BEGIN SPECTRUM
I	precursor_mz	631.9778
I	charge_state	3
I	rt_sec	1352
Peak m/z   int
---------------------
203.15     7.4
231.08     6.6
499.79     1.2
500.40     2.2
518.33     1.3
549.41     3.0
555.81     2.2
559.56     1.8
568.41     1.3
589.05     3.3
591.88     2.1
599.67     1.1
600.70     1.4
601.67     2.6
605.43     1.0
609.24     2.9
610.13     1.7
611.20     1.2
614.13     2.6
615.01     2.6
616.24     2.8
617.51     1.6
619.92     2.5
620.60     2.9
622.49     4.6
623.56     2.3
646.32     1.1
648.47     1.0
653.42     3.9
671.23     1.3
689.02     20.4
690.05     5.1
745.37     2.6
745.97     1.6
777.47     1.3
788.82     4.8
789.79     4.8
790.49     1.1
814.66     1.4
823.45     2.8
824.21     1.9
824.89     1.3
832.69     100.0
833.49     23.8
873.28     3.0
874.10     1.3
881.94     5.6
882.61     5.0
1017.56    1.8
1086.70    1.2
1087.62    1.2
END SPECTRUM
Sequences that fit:
1. MVSSIAENREELTDATK, confident, 99%
Mods: none
Formula: C77H132N22O31S
Monoisotopic mass: 1892.9150 Da
Mass error: -1.8 ppm
Cleavages seen: 5 of 16
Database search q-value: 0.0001
Protein: RNA-editing substrate-binding complex 6 protein domain-containing protein (Tb11.02.5390, Q384R6)
Position in protein: 943-959
Species: Trypanosoma brucei
Residues whose order the peaks leave open: E7-K17
Peak identities: y15^2 (832.69); y12^2 (689.02); y16^2 (881.94); y11^2 (653.42); y13^2 (745.37)

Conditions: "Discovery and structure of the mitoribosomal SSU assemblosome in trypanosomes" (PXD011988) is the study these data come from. This sample is of Trypanosoma brucei brucei TREU927 origin. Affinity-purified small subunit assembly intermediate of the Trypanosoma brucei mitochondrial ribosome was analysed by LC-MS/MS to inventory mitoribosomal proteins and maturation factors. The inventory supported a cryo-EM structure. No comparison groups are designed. Sample details: strain: TREU927; material: affinity-purified mitoribosomal small subunit assembly intermediate. Peptides were generated by digestion with trypsin. Data were collected on LTQ Orbitrap Elite. The fragment scans are low resolution (about ±0.5 m/z).